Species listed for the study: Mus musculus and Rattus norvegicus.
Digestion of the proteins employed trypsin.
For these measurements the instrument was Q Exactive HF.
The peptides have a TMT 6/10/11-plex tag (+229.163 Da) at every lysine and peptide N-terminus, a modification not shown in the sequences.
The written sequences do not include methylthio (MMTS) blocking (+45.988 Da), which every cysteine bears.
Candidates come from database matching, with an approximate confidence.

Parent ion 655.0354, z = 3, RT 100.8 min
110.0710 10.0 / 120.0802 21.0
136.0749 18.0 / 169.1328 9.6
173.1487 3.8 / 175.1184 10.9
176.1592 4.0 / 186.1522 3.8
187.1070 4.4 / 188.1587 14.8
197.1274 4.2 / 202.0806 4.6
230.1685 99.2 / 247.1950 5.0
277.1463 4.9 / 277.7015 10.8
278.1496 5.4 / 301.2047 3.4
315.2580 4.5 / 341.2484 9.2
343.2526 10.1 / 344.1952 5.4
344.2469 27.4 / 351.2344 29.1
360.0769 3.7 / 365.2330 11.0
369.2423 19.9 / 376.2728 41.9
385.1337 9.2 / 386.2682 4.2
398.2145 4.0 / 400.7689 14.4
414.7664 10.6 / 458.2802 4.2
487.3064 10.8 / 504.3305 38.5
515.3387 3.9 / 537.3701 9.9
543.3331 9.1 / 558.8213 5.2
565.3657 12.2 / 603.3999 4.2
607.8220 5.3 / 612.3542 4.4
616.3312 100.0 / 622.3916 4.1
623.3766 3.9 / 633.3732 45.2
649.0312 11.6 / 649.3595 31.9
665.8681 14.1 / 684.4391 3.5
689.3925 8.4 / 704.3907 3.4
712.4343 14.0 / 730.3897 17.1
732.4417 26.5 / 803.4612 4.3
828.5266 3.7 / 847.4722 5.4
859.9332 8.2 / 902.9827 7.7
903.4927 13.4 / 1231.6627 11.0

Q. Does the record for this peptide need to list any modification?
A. No, none to report.

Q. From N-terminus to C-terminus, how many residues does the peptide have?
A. Its length is 13 residues.

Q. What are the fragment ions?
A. 376.27 y1 +K; 504.33 y2 +Q; 633.37 y3 +E; 732.44 y4 +V; 847.47 y5 +D; 386.27 b1 +R; 365.23 b4²⁺ +PVF; 828.53 b5 +V; 414.77 b5²⁺; 458.28 b6²⁺ +S; 558.82 b8²⁺ +SN; 1231.66 b9 +D; 616.33 b9²⁺; 665.87 b10²⁺ +V; 730.39 b11²⁺ +E; 487.31 y2-NH3; 565.37 b3-NH3; 712.43 b4-NH3; 607.82 b9-NH3²⁺; 649.03 precursor-H2O³⁺; 649.36 precursor-NH3³⁺; 169.13 internal PV-CO; 187.11 internal VS; 197.13 internal PV; 202.08 internal SN; 344.20 internal PVF; 120.08 imm. F; 230.17 intact tag

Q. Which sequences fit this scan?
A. RPVFVSSNDVEQK [0.99]

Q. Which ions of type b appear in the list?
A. b1, b4, b5, b6, b8, b9, b10 and b11.

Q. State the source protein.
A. Zinc finger CCCH-type antiviral protein 1 (Zc3hav1, Q8K3Y6, Rattus norvegicus), residues 759 to 771 (not unique: other genes encoding it, 1).

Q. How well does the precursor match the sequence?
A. Compared with the calculated m/z (655.0386), the error amounts to -4.9 ppm.

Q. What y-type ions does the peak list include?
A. y1, y2, y3, y4 and y5.